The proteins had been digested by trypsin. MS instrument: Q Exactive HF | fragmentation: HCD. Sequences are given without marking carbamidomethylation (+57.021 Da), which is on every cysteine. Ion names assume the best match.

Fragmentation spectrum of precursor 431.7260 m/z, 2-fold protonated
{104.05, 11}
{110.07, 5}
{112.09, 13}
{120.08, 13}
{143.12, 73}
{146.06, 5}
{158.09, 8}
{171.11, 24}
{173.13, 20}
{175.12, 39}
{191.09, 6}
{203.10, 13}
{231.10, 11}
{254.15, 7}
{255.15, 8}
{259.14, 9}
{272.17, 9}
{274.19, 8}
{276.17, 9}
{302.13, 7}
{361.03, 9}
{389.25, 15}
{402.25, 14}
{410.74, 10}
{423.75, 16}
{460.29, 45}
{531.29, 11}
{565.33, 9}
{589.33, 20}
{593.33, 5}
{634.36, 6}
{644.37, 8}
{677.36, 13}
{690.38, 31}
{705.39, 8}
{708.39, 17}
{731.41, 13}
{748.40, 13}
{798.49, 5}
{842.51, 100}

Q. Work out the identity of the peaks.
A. y1 at 175.12, y4 at 402.25, R-NH3 immonium at 112.09, y7 at 731.41, M immonium at 104.05, y5 at 531.29, y2 at 274.19, y1-NH3 at 158.09, y6 at 644.37, a2 at 191.09

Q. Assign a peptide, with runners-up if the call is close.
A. MSLEGAVR
How sure: probable, 85%
Runners-up: something unlisted (outside chance, 15%)

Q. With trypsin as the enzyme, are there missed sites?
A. Count: 0.

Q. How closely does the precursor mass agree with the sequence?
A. The calculated m/z is 431.7262, so the error is -0.5 ppm.

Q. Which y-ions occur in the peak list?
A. y1, y2, y4, y5, y6 and y7.